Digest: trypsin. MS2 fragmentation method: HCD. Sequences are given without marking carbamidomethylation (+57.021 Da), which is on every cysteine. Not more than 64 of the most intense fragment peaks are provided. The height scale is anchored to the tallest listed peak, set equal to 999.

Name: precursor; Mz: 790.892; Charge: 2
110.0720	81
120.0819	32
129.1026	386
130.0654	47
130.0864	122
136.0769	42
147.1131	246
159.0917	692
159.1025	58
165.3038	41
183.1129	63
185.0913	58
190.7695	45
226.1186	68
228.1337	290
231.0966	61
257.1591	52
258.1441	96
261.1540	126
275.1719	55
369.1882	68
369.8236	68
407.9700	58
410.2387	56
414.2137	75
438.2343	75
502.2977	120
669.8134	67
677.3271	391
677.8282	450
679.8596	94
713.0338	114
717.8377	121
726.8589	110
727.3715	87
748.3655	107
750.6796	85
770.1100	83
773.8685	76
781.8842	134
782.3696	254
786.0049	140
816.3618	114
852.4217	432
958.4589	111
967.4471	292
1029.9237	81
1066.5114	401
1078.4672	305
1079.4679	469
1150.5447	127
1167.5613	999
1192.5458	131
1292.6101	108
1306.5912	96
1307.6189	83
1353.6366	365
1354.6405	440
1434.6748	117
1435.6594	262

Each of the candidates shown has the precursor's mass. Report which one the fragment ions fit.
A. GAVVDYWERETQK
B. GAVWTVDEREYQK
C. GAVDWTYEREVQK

B fits best.

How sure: firm, 99%
Ions assigned: y1 +K at 147.11; y2 +Q at 275.17; y3 +Y at 438.23; y6 +ERE at 852.42; y7 +D at 967.45; y8 +V at 1066.51; y9 +T at 1167.56; y10 +W at 1353.64; y10²⁺ at 677.33; y11²⁺ +V at 726.86; b3 +GAV at 228.13; b4 +W at 414.21; b11 at 1306.59; b12 +Q at 1434.67; b12²⁺ at 717.84; y1-H2O at 129.10; y1-NH3 at 130.09; y2-H2O at 257.16; y2-NH3 at 258.14; y9-NH3 at 1150.54; precursor-H2O²⁺ at 781.88; precursor-NH3²⁺ at 782.37; imm. Y at 136.08; imm. W at 159.09; y10²⁺ iso1 at 677.83; y10 iso1 at 1354.64